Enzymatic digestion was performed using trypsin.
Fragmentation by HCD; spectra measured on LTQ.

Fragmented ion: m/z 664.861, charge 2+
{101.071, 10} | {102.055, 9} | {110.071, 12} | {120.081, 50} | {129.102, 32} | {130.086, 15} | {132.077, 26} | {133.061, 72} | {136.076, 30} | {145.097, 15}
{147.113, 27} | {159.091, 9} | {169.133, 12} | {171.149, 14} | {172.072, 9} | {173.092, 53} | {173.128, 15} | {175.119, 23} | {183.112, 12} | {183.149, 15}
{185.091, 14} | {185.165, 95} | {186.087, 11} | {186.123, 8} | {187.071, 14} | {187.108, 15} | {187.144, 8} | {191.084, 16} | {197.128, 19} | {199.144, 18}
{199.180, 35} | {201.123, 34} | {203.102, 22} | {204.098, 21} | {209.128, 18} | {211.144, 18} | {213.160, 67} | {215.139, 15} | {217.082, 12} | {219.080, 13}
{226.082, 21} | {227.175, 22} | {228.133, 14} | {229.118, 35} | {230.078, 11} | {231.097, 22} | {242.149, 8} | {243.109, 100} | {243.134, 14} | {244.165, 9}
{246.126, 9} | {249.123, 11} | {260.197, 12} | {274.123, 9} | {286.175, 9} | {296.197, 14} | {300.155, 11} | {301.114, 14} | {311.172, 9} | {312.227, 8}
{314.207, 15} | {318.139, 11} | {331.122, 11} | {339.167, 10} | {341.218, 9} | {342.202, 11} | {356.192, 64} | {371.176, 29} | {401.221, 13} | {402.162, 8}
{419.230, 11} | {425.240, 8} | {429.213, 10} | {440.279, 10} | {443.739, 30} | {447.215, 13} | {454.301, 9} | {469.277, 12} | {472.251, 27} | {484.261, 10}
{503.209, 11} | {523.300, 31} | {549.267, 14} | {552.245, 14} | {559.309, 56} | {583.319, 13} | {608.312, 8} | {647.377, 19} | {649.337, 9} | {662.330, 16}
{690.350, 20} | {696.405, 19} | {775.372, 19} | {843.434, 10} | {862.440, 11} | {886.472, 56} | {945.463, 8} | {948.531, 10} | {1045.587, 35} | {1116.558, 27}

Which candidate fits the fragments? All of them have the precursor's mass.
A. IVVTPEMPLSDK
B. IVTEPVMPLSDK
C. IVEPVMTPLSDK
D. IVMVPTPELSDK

The answer is B. Matched b and y ion counts: 7 for A, 9 for B, 6 for C and 4 for D.

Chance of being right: 99%
Peak annotations: 185.165 = a2 | 213.160 = b2 | 559.309 = y5 | 886.472 = y8 | 129.102 = y1-H2O | 443.739 = y8++ | 1116.558 = y10 | 147.113 = y1 | 690.350 = y6 | 130.086 = y1-NH3 | 314.207 = b3 | 296.197 = b3-H2O | 429.213 = internal-MPLS | 102.055 = E immonium | 608.312 = y11++ | 425.240 = b4-H2O